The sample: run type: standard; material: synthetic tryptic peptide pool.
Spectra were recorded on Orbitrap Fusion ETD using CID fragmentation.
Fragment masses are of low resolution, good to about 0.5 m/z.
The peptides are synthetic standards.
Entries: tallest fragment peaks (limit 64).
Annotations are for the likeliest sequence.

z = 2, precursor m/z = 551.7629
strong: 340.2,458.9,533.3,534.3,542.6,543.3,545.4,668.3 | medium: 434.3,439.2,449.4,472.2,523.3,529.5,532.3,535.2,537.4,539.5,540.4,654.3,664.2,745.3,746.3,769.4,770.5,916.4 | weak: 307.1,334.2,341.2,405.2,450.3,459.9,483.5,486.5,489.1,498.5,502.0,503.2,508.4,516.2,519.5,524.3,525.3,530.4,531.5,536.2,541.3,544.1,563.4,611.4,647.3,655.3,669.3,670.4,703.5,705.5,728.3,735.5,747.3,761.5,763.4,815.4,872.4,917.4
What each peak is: 340.2: y(3) +AIH | 439.2: y(4) +V | 540.4: y(5) +T | 654.3: y(6) +N | 769.4: y(7) +D | 916.4: y(8) +F | 458.9: y(8)++ | 334.2: b(3) +ADF | 664.2: b(6) +DNT | 763.4: b(7) +V | 647.3: b(6)-NH3 | 745.3: b(7)-H2O | 746.3: b(7)-NH3 | 542.6: precursor-H2O++ | 541.3: y(5) M+1 | 655.3: y(6) M+1 | 747.3: b(7)-NH3 M+1 | 917.4: y(8) M+1
Potential peptides:
- ADFDNTVAIH (99%)
PTMs: none | Formula: C48H71N13O17 | Matched intensity: 42% | Bonds covered: 6 of 9 | Measured neutral mass: 1101.511 Da | Order taken from the database: A1-D2, A8-H10